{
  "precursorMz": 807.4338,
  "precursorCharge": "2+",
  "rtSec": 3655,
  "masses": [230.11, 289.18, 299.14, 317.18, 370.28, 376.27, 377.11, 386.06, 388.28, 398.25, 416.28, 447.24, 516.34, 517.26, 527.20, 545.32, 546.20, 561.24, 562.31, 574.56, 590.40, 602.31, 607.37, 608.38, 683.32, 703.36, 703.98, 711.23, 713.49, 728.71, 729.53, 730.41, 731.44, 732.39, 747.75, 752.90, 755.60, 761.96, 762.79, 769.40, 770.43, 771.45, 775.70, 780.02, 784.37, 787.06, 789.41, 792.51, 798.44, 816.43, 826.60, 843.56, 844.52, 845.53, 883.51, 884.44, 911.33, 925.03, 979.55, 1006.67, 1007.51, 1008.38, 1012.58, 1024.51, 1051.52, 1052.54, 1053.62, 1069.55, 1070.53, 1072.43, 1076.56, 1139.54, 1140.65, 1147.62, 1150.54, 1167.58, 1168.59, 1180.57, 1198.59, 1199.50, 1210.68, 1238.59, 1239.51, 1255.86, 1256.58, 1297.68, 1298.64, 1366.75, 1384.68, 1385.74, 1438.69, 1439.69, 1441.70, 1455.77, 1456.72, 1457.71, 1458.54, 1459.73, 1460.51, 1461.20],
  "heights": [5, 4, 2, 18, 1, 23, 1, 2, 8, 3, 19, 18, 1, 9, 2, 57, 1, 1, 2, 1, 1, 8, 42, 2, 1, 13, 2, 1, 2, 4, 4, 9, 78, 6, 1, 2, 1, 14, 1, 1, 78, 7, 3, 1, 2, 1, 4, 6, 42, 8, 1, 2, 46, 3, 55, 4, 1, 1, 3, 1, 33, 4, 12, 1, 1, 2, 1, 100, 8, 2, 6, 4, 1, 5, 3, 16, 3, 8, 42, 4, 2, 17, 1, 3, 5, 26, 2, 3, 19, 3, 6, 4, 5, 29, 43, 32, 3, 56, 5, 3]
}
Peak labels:
* 376.27 = y1 +K[TMT6plex]
* 447.24 = y2 +A
* 607.37 = y3 +C[Carbamidomethyl]
* 770.43 = y4 +Y
* 883.51 = y5 +I
* 1012.58 = y6 +E
* 1069.55 = y7 +G
* 1198.59 = y8 +E
* 1297.68 = y9 +V
* 317.18 = b1 +[TMT6plex]-S
* 416.28 = b2 +V
* 545.32 = b3 +E
* 602.31 = b4 +G
* 731.44 = b5 +E
* 844.52 = b6 +I
* 1007.51 = b7 +Y
* 1167.58 = b8 +C[Carbamidomethyl]
* 1238.59 = b9 +A
* 1180.57 = y8-H2O
* 398.25 = b2-H2O
* 1150.54 = b8-NH3
* 289.18 = a1
* 388.28 = a2
* 517.26 = a3
* 703.36 = a5
* 816.43 = a6
* 979.55 = a7
* 1139.54 = a8
* 798.44 = p-H2O++
* 377.11 = y1 isotope
* 546.20 = b3 isotope
* 608.38 = y3 isotope
* 732.39 = b5 isotope
* 771.45 = y4 isotope
* 845.53 = b6 isotope
* 884.44 = y5 isotope
* 1008.38 = b7 isotope
* 1070.53 = y7 isotope
* 1168.59 = b8 isotope
* 1199.50 = y8 isotope
* 1239.51 = b9 isotope
* 1298.64 = y9 isotope
Sequence: [TMT6plex]-SVEGEIYC[Carbamidomethyl]AK[TMT6plex], probability 99%
Mods: a TMT 6/10/11-plex tag on the N-terminus, carbamidomethylation on C8 and a TMT 6/10/11-plex tag on K10; Formula: C65[13C]8H118N14[15N]2O22S; Precursor error: -0.4 ppm; Taxon: Homo sapiens; Residues whose order the peaks leave open: none

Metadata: This one is from Homo sapiens. Recorded for this sample: fraction: 18. Digestion enzyme: trypsin. For these measurements the instrument was Orbitrap Fusion Lumos and fragmentation was done by CID. Fragment tolerance: 0.5 m/z.